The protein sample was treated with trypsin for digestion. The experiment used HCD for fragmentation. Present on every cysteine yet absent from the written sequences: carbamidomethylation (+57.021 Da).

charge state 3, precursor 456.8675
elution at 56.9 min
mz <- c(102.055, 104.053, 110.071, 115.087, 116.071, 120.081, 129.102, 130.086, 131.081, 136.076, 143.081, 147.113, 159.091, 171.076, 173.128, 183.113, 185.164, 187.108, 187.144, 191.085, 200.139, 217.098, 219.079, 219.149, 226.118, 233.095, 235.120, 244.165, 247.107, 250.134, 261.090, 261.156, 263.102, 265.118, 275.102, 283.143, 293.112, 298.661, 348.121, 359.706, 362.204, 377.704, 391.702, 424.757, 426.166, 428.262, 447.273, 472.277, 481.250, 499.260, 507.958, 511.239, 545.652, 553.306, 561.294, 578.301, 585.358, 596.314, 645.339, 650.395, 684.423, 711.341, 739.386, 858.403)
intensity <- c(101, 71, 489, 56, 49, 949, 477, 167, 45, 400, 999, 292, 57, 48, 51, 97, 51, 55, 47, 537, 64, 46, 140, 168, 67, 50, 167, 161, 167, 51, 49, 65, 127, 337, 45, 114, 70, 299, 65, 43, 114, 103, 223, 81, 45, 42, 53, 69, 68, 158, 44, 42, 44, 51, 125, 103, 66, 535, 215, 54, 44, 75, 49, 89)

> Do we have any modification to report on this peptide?
No, nothing to report.

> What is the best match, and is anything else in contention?
SMEYFDPHTNK
Confidence in the match: near certain, 99%

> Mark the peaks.
  120.081 imm. F
  191.085 a2
  596.314 y5
  110.071 imm. H
  129.102 y1-H2O
  136.076 imm. Y
  265.118 int. EY-CO
  298.661 y5^2
  147.113 y1
  130.086 y1-NH3
  235.120 int. PH
  499.260 y4
  219.079 b2
  263.102 int. FD
  362.204 y3
  578.301 y5-H2O
  102.055 imm. E
  858.403 y7
  711.341 y6
  104.053 imm. M
  293.112 int. EY
  481.250 y4-H2O
  261.156 y2
  348.121 b3
  250.134 y4^2
  233.095 int. ME-CO
  261.090 int. ME
  131.081 y2^2
  275.102 int. EY-H2O
  426.166 int. YFD
  511.239 y8^2

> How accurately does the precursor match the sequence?
Since the calculated m/z is 456.8678, the error works out to -0.7 ppm.

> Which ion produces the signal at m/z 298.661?
The ion observed at m/z 298.661 is y5^2. It represents the last 5 residues (PHTNK), charge 2+.

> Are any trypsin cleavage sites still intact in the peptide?
No missed cleavages.

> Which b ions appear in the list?
b2 and b3.